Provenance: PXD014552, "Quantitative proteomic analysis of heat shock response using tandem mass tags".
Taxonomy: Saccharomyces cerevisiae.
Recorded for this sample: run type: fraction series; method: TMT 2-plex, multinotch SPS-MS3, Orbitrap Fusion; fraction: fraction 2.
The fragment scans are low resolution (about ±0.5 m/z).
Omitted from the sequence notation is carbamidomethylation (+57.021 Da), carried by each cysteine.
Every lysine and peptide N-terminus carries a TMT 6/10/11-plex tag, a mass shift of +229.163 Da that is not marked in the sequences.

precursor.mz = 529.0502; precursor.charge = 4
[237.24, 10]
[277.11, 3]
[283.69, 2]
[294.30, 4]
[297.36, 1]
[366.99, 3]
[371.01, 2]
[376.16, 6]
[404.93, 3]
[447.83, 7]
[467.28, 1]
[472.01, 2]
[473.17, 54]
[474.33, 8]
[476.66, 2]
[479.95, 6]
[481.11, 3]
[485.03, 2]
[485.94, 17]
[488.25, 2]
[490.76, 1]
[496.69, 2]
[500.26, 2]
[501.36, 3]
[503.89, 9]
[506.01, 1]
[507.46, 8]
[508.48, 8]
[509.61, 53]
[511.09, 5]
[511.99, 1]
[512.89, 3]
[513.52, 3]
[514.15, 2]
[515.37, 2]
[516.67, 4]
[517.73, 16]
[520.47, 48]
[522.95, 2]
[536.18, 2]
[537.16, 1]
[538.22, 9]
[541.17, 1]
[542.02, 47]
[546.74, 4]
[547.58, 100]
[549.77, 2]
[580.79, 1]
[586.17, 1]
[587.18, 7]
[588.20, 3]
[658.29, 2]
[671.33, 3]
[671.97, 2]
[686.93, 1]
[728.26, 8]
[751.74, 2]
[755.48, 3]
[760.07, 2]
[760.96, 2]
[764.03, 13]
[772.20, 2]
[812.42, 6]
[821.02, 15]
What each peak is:
  376.16 y1
  473.17 y2
  237.24 y2^2
  587.18 y3
  658.29 y4
  508.48 y7^2
  507.46 y9^3
  366.99 b1
  671.33 b7^2
  728.26 b8^2
  485.94 b8^3
  764.03 b9^2
  509.61 b9^3
  821.02 b10^2
  547.58 b10^3
  474.33 y2 isotope
  588.20 y3 isotope
Matches: {"HNIM[Oxidation]KNENANPK": "99%"}
Mods: oxidation on M4; Elemental formula: C82[13C]12H156N23[15N]3O26S; Calculated mass: 2112.1718 Da; Explained intensity: 58%; Backbone bonds with an ion: 8 of 11; Stretches of unproven order: N2-I3, M4-K5, N6-E7